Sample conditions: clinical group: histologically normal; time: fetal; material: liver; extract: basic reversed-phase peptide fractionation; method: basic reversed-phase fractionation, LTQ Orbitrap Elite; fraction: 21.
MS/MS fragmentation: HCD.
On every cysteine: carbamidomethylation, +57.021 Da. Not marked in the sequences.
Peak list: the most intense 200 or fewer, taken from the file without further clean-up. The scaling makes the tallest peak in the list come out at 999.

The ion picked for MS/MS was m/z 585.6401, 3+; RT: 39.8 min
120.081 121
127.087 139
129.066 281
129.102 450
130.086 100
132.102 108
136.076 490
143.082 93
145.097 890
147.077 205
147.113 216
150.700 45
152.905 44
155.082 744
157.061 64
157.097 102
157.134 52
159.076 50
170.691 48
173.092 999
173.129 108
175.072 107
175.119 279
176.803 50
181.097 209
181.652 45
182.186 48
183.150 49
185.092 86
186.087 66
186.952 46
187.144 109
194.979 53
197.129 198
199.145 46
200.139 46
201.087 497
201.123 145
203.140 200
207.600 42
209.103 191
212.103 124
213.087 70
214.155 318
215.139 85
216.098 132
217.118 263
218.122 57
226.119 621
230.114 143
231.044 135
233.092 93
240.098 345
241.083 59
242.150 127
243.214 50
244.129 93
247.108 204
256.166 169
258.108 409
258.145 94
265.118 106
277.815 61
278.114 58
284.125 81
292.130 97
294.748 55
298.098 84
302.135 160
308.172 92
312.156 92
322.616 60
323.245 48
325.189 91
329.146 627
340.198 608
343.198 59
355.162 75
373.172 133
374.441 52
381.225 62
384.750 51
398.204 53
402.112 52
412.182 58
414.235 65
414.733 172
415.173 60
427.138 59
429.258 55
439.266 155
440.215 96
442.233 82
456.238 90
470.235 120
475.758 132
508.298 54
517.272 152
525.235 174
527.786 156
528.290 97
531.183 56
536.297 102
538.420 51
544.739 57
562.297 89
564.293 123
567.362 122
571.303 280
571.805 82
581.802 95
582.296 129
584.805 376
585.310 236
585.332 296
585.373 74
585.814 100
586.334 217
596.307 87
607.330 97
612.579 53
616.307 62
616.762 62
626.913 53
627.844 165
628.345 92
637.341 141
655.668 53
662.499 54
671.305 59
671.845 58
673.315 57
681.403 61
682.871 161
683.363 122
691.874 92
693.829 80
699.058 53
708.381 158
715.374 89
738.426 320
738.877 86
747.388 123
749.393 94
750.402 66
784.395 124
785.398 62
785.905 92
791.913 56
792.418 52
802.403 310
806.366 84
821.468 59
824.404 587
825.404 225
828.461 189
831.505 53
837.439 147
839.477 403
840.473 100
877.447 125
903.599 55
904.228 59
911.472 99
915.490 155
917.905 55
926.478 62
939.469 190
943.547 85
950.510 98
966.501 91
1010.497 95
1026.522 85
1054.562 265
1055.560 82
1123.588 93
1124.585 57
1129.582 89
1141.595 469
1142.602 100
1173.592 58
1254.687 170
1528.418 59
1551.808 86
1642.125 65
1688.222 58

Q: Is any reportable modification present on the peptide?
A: The answer is no.

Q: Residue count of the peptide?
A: A total of 17 residues.

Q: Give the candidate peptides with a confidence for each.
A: ATAEQISSQTGNKVHAI (confidence 99%)

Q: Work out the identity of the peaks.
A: 132.102 is y1, 145.097 is a2, 155.082 is b2-H2O, 173.092 is b2, 203.140 is y2, 226.119 is b3-H2O, 244.129 is b3, 284.125 is internal TAE-H2O, 302.135 is internal TAE, 308.172 is internal VHA, 329.146 is internal AEQ, 340.198 is y3, 355.162 is b4-H2O, 373.172 is b4, 439.266 is y4, 442.233 is internal AEQI, 475.758 is y9-NH3²⁺, 527.786 is y10²⁺, 528.290 is y10²⁺ M+1, 562.297 is y11-H2O²⁺, 567.362 is y5, 571.303 is y11²⁺, 571.805 is y11²⁺ M+1, 596.307 is b6-H2O, 627.844 is y12²⁺, 628.345 is y12²⁺ M+1, 681.403 is y6, 682.871 is y13-H2O²⁺, 683.363 is y13-NH3²⁺, 691.874 is y13²⁺, 738.426 is y7, 747.388 is y14-H2O²⁺, 791.913 is y15²⁺, 792.418 is y15²⁺ M+1, 821.468 is y8-H2O, 839.477 is y8, 840.473 is y8 M+1, 950.510 is y9-NH3, 1054.562 is y10, 1055.560 is y10 M+1, 1123.588 is y11-H2O, 1124.585 is y11-H2O M+1, 1141.595 is y11, 1142.602 is y11 M+1, 1254.687 is y12

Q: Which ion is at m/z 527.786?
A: At m/z 527.786 the ion is y10²⁺, which denotes the last 10 residues (SQTGNKVHAI), charge 2+.

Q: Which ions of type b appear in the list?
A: b2, b3 and b4.

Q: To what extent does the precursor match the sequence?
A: theoretical_mz=585.6392; error=+1.5 ppm.